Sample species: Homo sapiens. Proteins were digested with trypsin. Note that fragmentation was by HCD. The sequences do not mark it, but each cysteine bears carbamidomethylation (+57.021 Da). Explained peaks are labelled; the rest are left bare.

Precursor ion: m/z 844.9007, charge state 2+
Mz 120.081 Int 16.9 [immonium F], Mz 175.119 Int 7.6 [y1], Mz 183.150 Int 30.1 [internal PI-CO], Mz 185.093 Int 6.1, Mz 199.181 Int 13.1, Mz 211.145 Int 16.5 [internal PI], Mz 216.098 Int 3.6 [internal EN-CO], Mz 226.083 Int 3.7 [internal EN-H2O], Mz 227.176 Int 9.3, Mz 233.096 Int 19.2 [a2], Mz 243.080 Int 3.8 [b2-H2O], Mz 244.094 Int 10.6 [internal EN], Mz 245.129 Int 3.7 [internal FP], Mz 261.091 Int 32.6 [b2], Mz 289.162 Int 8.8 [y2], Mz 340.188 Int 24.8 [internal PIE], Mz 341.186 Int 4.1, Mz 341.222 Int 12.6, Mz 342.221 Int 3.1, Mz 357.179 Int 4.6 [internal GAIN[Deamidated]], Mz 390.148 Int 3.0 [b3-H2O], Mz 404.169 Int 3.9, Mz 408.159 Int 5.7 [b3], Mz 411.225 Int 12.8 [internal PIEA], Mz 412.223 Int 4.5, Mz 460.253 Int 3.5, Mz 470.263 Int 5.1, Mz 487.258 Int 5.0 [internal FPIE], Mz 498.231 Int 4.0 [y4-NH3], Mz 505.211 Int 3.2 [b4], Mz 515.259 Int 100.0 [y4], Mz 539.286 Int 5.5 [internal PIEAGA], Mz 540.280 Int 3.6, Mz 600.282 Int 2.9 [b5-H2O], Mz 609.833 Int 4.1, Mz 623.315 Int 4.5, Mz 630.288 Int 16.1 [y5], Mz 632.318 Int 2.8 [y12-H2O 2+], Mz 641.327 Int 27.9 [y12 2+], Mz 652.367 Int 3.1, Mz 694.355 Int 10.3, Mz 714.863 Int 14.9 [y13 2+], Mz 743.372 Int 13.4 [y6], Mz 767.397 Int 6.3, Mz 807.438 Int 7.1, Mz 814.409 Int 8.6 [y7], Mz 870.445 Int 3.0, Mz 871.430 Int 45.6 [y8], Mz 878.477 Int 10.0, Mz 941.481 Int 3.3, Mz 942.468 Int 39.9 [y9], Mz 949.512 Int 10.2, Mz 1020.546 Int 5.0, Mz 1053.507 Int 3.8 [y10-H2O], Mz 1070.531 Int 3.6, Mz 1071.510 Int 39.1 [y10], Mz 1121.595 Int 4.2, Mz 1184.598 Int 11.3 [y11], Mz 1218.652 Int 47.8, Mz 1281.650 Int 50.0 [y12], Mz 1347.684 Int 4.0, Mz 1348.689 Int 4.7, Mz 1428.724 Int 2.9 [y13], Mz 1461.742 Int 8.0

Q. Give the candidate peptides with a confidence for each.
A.
  EMFPIEAGAIN[Deamidated]PENR (almost certain, 99%)

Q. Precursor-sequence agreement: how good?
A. By calculation the m/z is 844.9011, which means an error of -0.4 ppm.